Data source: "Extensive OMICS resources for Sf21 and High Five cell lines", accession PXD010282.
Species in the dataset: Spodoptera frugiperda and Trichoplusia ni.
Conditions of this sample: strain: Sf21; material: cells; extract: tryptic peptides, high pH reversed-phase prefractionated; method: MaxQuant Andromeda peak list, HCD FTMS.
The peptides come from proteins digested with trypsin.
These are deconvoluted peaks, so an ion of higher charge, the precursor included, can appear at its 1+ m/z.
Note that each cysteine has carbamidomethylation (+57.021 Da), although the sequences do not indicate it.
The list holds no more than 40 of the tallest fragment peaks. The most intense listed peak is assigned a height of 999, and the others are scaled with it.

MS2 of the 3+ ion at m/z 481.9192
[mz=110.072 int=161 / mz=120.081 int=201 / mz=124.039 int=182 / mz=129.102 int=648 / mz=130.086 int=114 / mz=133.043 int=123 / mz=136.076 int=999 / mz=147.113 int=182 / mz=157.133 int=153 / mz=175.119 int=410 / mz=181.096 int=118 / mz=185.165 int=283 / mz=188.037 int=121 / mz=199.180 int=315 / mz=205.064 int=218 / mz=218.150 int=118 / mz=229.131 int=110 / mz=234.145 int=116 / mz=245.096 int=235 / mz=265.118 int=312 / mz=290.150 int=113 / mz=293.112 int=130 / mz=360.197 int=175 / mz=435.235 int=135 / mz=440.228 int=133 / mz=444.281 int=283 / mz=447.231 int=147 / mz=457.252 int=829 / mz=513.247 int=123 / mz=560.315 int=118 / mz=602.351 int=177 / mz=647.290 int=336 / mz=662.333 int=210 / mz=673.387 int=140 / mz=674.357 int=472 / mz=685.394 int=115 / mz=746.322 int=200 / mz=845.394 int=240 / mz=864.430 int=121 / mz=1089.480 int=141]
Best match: LLKPM[+15.9949]VCEPGQR - 0.99
PTMs: oxidation on M5
Bond coverage: 6 of 11
Source protein: Elongation factor Tu (LOC118266754, A0A2H1X2I4)
Location: 410-421
Protein's organism: Spodoptera frugiperda
Measured neutral mass: 1442.736 Da
Order not fixed by the main ion series: L1-K3, P4-M5, C7-E8, G10-Q11
Fragment assignments: y4 (457.252), y1 (175.119), a2 (199.180), y7 (845.394), y6 (746.322), y3 (360.197), y9 (1089.480), y4-NH3 (440.228), imm(C(cam)) (133.043), b4-NH3 2+ (218.150), y4 2+ (229.131)